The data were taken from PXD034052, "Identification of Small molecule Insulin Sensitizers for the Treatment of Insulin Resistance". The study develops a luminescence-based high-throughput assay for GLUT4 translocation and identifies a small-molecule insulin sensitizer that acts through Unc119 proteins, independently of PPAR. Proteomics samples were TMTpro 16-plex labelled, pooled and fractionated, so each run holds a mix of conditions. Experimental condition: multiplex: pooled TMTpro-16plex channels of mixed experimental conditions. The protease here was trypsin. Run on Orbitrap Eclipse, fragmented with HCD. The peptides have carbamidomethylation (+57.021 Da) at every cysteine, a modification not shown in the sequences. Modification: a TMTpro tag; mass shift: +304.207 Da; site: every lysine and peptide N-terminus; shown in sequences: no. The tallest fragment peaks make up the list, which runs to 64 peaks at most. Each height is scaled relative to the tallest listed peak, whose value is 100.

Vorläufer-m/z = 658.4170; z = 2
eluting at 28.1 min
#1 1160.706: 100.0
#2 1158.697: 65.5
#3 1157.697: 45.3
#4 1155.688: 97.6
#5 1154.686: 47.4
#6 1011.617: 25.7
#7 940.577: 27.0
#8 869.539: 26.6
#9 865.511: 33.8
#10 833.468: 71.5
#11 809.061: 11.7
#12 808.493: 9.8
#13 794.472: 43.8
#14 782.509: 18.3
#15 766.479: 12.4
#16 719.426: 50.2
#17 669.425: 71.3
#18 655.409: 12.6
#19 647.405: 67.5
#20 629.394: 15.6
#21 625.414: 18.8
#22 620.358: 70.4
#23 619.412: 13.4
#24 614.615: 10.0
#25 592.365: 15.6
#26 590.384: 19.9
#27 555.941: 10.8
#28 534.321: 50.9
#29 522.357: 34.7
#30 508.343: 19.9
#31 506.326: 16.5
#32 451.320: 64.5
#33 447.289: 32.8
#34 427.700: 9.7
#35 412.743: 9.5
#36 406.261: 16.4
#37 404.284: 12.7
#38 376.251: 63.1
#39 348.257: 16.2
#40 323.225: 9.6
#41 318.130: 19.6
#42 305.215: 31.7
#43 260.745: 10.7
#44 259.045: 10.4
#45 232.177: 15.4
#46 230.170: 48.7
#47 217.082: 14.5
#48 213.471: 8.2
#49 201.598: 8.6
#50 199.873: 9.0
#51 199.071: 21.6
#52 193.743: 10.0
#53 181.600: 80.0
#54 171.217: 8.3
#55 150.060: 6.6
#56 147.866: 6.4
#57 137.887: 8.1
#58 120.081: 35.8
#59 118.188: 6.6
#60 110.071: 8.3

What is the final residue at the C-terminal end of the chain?
Lysine, symbol K.

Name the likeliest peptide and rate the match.
AASIFAK - firm, 99%

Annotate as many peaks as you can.
| m/z | ion |
|---|---|
| 120.081 | immonium F |
| 305.215 | whole tag |
| 348.257 | a1 |
| 376.251 | b1 |
| 447.289 | b2 |
| 451.320 | y1 |
| 506.326 | a3 |
| 522.357 | y2 |
| 534.321 | b3 |
| 619.412 | a4 |
| 629.394 | b4-H2O |
| 647.405 | b4 |
| 669.425 | y3 |
| 766.479 | a5 |
| 782.509 | y4 |
| 794.472 | b5 |
| 865.511 | b6 |
| 869.539 | y5 |
| 940.577 | y6 |

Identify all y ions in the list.
y1, y2, y3, y4, y5 and y6.